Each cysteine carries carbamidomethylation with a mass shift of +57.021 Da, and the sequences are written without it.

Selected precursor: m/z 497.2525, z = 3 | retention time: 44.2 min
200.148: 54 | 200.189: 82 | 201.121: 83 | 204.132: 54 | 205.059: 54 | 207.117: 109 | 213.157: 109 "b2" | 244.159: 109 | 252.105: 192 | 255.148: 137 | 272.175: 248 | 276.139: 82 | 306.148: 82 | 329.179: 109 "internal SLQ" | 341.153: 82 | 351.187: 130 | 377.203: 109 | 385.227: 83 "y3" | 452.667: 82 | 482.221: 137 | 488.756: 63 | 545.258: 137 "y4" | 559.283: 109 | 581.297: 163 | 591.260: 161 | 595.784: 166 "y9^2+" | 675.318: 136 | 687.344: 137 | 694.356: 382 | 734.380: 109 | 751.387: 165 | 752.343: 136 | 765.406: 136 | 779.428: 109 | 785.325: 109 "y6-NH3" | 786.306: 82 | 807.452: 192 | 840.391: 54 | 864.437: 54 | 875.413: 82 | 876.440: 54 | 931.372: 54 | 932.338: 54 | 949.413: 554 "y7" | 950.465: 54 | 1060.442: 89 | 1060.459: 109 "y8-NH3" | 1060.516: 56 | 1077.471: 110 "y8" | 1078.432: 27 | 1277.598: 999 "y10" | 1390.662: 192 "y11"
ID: VLSLQFQECHTK (confidence 0.99)
PTMs: only the fixed ones; Calculated monoisotopic mass: 1488.7395 Da; Explained intensity: 37%; Neutral mass: 1488.736 Da

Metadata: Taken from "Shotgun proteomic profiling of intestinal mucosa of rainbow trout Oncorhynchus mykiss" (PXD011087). The sample analysed here came from Oncorhynchus mykiss. Sample details: material: posterior intestinal mucosa; treatment: mock exposure (sterile tryptic soya broth); time: 3 days post exposure; extract: FASP tryptic digest. The digestion used trypsin. For these measurements the instrument was TripleTOF 5600.